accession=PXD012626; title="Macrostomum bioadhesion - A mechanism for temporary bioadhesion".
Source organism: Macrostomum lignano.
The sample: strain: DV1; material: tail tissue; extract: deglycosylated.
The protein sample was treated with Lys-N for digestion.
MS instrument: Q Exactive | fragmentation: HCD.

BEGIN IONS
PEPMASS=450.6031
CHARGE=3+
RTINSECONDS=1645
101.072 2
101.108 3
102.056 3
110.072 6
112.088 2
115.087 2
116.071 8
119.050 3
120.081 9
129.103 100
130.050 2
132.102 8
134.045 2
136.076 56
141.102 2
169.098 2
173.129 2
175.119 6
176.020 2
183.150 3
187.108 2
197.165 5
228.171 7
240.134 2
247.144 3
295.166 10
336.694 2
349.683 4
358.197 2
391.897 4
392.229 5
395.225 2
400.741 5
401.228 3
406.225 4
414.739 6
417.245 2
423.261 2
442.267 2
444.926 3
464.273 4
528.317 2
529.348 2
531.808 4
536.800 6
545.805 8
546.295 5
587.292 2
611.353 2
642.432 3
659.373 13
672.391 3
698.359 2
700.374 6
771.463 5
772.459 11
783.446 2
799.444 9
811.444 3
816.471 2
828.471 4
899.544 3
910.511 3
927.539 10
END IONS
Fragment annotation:
132.10	y1+ +L
295.17	y2+ +Y
423.26	y3+ +K
611.35	y11++
358.20	b7++
828.47	b8+ +I
414.74	b8++
927.54	b9+ +V
464.27	b9++
528.32	b10++ +K
169.10	b2-NH3+
698.36	b7-NH3+
349.68	b7-NH3++
811.44	b8-NH3+
406.23	b8-NH3++
910.51	b9-NH3+
101.11	a1+
899.54	a9+
444.93	prec-NH3+++
101.07	imm(Q)
112.09	imm(R-NH3)
136.08	imm(Y)
Best match: KGSSRQAIVKYL
Certainty: 0.99
Alternative assignments: n/a
PTMs: none
Calculated monoisotopic mass: 1348.7827 Da
Share of listed intensity explained: 34%
Termini: one end was not made by the enzyme
Residues the ladder does not order: G2-A7